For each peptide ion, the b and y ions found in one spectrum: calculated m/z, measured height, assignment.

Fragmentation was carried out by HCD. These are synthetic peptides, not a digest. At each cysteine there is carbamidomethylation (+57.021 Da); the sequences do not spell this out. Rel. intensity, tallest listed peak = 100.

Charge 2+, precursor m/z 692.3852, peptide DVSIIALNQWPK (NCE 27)
147.113 52 y1;
215.103 38 b2;
244.166 88 y2;
302.135 32 b3;
415.219 37 b4;
430.245 22 y3;
485.279 13 y8(2+);
528.303 32 b5;
672.346 70 y5;
785.430 69 y6;
856.468 100 y7;
969.552 67 y8;
1169.668 22 y10

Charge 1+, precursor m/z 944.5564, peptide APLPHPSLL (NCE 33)
169.097 8 b2;
245.186 9 y2;
282.181 10 b3;
379.234 16 b4;
429.271 100 y4;
516.293 81 b5;
566.330 14 y5;
663.382 89 y6;
700.378 4 b7;
776.466 10 y7;
813.462 18 b8;
873.519 14 y8

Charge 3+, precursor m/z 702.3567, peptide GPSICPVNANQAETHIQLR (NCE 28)
155.081 10 b2;
175.119 5 y1;
242.114 24 b3;
288.203 3 y2;
333.706 3 y5(2+);
355.198 9 b4;
384.230 3 y6(2+);
416.262 11 y3;
484.270 2 y8(2+);
515.228 8 b5;
529.346 7 y4;
548.299 1 y9(2+);
605.320 4 y10(2+);
640.839 4 y11(2+);
666.405 7 y5;
697.860 14 y12(2+);
747.395 7 y13(2+);
767.452 9 y6;
795.921 100 y14(2+);
825.392 1 b8;
875.936 69 y15(2+);
896.495 9 y7;
932.478 9 y16(2+);
967.532 11 y8;
975.994 9 y17(2+);
1095.591 5 y9;
1209.633 5 y10;
1280.671 3 y11;
1394.714 4 y12

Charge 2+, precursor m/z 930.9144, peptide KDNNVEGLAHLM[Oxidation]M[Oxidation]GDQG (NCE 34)
204.098 37 y2;
244.129 60 b2;
319.125 14 y3;
358.172 37 b3;
472.215 23 b4;
523.182 23 y5;
539.767 100 b10(2+);
571.283 69 b5;
596.309 47 b11(2+);
669.827 40 b12(2+);
670.217 17 y6;
700.326 34 b6;
757.348 37 b7;
783.301 22 y7;
829.369 33 b15(2+);
870.432 29 b8;
920.360 24 y8;
941.469 92 b9;
991.397 21 y9;
1078.528 80 b10;
1161.503 18 y11;
1191.612 39 b11

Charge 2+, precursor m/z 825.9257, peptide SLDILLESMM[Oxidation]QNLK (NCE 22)
147.113 24 y1;
201.123 7 b2;
260.197 11 y2;
316.150 39 b3;
374.240 14 y3;
429.234 50 b4;
502.298 14 y4;
542.318 55 b5;
611.812 4 y10(2+);
649.334 24 y5;
655.403 34 b6;
668.354 8 y11(2+);
725.868 7 y12(2+);
780.374 43 y6;
784.445 24 b7;
867.406 80 y7;
871.477 12 b8;
996.449 100 y8;
1002.518 3 b9;
1109.533 78 y9;
1149.553 9 b10;
1222.617 49 y10;
1277.612 6 b11;
1335.701 4 y11;
1391.655 7 b12;
1450.728 6 y12;
1504.739 13 b13

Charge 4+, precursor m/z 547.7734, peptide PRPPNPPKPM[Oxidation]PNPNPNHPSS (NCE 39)
106.050 4 y1;
176.111 1 b3(2+);
193.082 5 y2;
224.637 4 b4(2+);
254.161 68 b2;
281.658 48 b5(2+);
290.135 39 y3;
319.648 6 y6(2+);
327.859 1 b9(3+);
330.185 8 b6(2+);
351.214 20 b3;
376.871 4 b10(3+);
378.711 3 b7(2+);
425.196 9 y8(2+);
427.194 15 y4;
442.759 3 b8(2+);
447.236 4 b12(3+);
479.587 2 b13(3+);
491.285 5 b9(2+);
541.237 5 y5;
562.310 100 b5;
564.803 24 b10(2+);
613.329 4 b11(2+);
638.289 52 y6;
659.362 5 b6;
670.351 26 b12(2+);
752.332 7 y7;
756.415 2 b7;
775.898 2 b14(2+);
849.385 17 y8;
884.510 14 b8;
1128.598 1 b10

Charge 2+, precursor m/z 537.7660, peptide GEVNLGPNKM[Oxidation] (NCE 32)
166.053 13 y1;
187.071 40 b2;
286.140 14 b3;
294.148 17 y2;
338.178 2 y6(2+);
400.183 9 b4;
408.191 4 y3;
444.734 3 y8(2+);
505.244 38 y4;
513.267 9 b5;
562.265 100 y5;
570.288 2 b6;
675.349 29 y6;
789.392 33 y7;
888.461 10 y8

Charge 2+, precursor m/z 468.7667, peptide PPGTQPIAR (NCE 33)
175.119 10 y1;
195.113 3 b2;
246.156 2 y2;
252.134 1 b3;
343.203 1 y6(2+);
353.182 2 b4;
420.240 100 y8(2+);
456.293 20 y4;
481.241 4 b5;
584.352 5 y5;
685.399 5 y6;
691.377 2 b7;
742.421 20 y7;
762.414 2 b8;
839.473 39 y8

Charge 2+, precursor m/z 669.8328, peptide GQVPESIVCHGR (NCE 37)
175.119 17 y1;
186.087 100 b2;
232.140 8 y2;
285.156 7 b3;
369.199 7 y3;
527.759 21 y9(2+);
529.230 21 y4;
628.298 22 y5;
741.382 11 y6;
828.414 49 y7;
957.457 24 y8;
1054.510 95 y9;
1153.578 3 y10

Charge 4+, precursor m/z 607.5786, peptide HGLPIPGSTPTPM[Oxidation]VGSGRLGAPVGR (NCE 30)
175.119 4 y1;
195.088 7 b2;
308.172 22 b3;
336.695 4 b7(2+);
405.224 10 b4;
457.250 51 y14(3+);
513.794 8 y11(2+);
518.309 78 b5;
523.284 19 y16(3+);
556.966 5 y17(3+);
563.328 9 y12(2+);
636.846 4 y13(2+);
637.335 17 y20(3+);
672.383 12 b7;
685.372 54 y14(2+);
735.896 12 y15(2+);
759.415 6 b8;
784.422 100 y16(2+);
834.946 4 y17(2+);
860.462 17 b9;
878.462 3 y18(2+);
906.973 5 y19(2+);
955.499 4 y20(2+);
1058.563 3 b11

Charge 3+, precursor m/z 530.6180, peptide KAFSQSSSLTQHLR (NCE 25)
175.119 21 y1;
200.139 13 b2;
213.135 9 y3(2+);
277.164 7 y4(2+);
281.653 3 b5(2+);
288.203 27 y2;
325.169 4 b6(2+);
327.688 42 y5(2+);
347.208 8 b3;
368.685 1 b7(2+);
384.230 20 y6(2+);
412.201 4 b8(2+);
425.262 55 y3;
427.746 16 y7(2+);
434.240 4 b4;
468.743 3 b9(2+);
471.262 13 y8(2+);
514.778 20 y9(2+);
519.267 54 b10(2+);
553.320 66 y4;
562.298 9 b5;
578.807 13 y10(2+);
583.296 2 b11(2+);
622.323 41 y11(2+);
649.330 9 b6;
651.826 15 b12(2+);
654.368 96 y5;
695.857 80 y12(2+);
708.367 12 b13(2+);
731.376 100 y13(2+);
736.362 11 b7;
767.452 19 y6;
823.394 35 b8;
854.484 21 y7;
936.479 17 b9;
941.516 10 y8;
1028.548 11 y9;
1037.526 4 b10;
1156.607 1 y10;
1165.585 5 b11;
1243.639 1 y11

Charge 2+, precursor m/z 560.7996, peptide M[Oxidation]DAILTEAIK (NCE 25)
147.113 11 y1;
260.197 5 y2;
263.070 61 b2;
331.234 7 y3;
334.107 72 b3;
337.708 1 y6(2+);
394.250 1 y7(2+);
447.191 29 b4;
460.277 7 y4;
560.275 7 b5;
661.323 2 b6;
674.408 100 y6;
787.492 60 y7;
790.365 1 b7;
858.529 37 y8;
861.402 3 b8;
973.556 13 y9